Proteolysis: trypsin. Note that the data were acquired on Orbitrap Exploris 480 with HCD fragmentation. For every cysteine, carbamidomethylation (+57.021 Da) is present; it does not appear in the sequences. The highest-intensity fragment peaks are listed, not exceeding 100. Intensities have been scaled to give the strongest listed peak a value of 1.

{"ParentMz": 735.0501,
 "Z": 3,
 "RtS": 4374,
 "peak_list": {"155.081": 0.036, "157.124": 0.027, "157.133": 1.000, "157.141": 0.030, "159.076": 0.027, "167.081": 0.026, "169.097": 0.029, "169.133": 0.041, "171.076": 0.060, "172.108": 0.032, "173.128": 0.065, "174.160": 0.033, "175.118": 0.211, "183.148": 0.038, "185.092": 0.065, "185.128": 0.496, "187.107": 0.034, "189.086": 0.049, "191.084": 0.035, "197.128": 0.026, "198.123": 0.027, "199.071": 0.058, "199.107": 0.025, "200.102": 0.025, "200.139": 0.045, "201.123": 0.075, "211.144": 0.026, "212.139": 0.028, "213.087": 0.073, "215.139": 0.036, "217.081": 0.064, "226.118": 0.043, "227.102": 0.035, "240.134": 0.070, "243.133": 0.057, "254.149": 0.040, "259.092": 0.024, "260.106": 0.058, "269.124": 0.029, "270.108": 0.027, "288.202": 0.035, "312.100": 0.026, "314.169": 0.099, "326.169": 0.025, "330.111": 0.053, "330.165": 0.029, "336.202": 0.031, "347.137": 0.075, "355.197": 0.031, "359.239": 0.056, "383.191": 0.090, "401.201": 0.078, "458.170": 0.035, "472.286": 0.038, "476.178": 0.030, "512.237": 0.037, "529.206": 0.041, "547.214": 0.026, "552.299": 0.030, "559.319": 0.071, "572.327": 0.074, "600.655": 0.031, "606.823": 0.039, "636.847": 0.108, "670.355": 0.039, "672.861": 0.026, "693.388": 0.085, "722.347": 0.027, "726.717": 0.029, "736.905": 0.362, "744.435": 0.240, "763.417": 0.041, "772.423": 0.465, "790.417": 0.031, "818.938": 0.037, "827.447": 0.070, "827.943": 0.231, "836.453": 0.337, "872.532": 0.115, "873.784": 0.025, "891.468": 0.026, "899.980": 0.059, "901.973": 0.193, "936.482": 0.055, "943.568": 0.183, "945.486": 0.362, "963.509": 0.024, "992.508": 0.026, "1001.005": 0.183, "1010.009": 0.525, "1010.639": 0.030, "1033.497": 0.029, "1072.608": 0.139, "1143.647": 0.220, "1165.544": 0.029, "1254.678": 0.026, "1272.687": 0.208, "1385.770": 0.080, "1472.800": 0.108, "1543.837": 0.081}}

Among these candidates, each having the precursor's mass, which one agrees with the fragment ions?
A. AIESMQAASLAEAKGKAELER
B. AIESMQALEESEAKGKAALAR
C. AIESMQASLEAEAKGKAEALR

(C)
Matched b and y fragment ions: 12 for A, 13 for B and 26 for C.

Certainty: very high
Peak identities:
  157.133 a_2
  1010.009 y_19^2+
  185.128 b_2
  772.423 y_15^2+
  736.905 y_14^2+
  945.486 y_18^2+
  836.453 y_16^2+
  744.435 y_7
  827.943 y_16-17^2+
  1143.647 y_11
  175.118 y_1
  1272.687 y_12
  901.973 y_17^2+
  1001.005 y_19-18^2+
  943.568 y_9
  1072.608 y_10
  872.532 y_8
  636.847 y_12^2+
  1472.800 y_14
  314.169 b_3
  383.191 b_4-18
  693.388 y_13^2+
  1543.837 y_15
  1385.770 y_13
  401.201 b_4
  347.137 int(SMQ)
  201.123 int(SL)
  572.327 y_11^2+
  559.319 y_5
  827.447 y_16-18^2+
  173.128 int(SL-28)
  217.081 int(ES)
  260.106 int(MQ)
  199.071 int(ES-18)
  243.133 int(IE)
  359.239 y_3
  936.482 y_18-18^2+
  189.086 int(ES-28)
  200.139 int(AK)
  763.417 y_15-18^2+
  472.286 y_9^2+
  215.139 int(IE-28)
  288.202 y_2
  172.108 int(QA-28)
  476.178 int(ESMQ)
  330.165 int(IES)
  159.076 int(AS)
  1254.678 y_12-18
  200.102 int(QA)